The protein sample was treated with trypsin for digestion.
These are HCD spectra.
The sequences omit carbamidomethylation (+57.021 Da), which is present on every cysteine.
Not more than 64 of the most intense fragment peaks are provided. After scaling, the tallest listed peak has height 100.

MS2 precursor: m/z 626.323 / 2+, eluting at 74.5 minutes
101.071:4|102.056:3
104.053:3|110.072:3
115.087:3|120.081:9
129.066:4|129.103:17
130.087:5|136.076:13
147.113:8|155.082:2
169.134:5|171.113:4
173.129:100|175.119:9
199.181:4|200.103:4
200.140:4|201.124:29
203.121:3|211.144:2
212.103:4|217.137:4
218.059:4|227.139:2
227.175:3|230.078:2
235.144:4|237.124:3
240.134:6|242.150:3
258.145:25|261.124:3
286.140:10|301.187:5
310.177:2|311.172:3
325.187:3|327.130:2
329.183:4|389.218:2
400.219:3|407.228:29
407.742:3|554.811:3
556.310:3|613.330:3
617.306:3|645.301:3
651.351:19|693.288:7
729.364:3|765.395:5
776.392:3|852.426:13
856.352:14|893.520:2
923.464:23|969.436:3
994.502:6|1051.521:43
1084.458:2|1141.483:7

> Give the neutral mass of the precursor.
Take the m/z, subtract 1.00728, multiply what remains by 2, and you get 1250.631 Da.

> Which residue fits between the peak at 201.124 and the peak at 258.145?
Here the gap is 57.021, a match for glycine (G) with its residue mass of 57.021.

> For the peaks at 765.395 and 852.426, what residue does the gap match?
A residue mass of 87.032, that of serine (S), matches the observed gap of 87.031.

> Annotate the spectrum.
101.071 int. GA-CO
120.081 imm(F)
129.066 int. GA
129.103 y1-H2O+
130.087 y1-NH3+
136.076 imm(Y)
147.113 y1+
171.113 int. LG
173.129 a2+
200.103 int. GAA
201.124 b2+
212.103 int. NP
240.134 b3-H2O+
242.150 int. LGA
258.145 b3+
261.124 int. PY
301.187 a4+
310.177 y2+
311.172 b4-H2O+
329.183 b4+
389.218 y3-H2O+
400.219 b5+
407.228 y3+
651.351 y5+
765.395 y6+
852.426 y7+
923.464 y8+
994.502 y9+
1051.521 y10+

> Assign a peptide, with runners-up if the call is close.
SLGAASNPFPYK - 0.99